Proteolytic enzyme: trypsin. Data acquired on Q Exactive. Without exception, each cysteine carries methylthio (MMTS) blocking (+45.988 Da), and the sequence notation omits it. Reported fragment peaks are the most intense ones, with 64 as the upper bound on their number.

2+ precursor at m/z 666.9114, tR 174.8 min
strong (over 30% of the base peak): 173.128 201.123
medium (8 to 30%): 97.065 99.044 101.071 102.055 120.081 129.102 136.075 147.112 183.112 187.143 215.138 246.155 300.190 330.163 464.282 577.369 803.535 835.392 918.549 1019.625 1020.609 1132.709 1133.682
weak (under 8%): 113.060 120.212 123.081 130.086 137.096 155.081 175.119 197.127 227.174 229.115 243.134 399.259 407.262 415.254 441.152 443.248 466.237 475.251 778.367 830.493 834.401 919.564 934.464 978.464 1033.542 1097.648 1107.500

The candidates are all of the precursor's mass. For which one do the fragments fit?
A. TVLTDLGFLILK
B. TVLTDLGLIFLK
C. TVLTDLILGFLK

Best fit: C
Matched fragment ions of the b and y series: 7 for A, 8 for B and 10 for C.

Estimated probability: 99%
Peak labels:
ion	m/z
a2+	173.128
b2+	201.123
int. LT-CO	187.143
y10+	1132.709
imm. F	120.081
y1-H2O+	129.102
y9+	1019.625
int. LT	215.138
y4+	464.282
y8+	918.549
y5+	577.369
int. LTD	330.163
y7+	803.535
y1+	147.112
b2-H2O+	183.112
int. LTDL	443.248
int. DL	229.115
y1-NH3+	130.086
y3+	407.262
int. LT-H2O	197.127
b4+	415.254
int. LI	227.174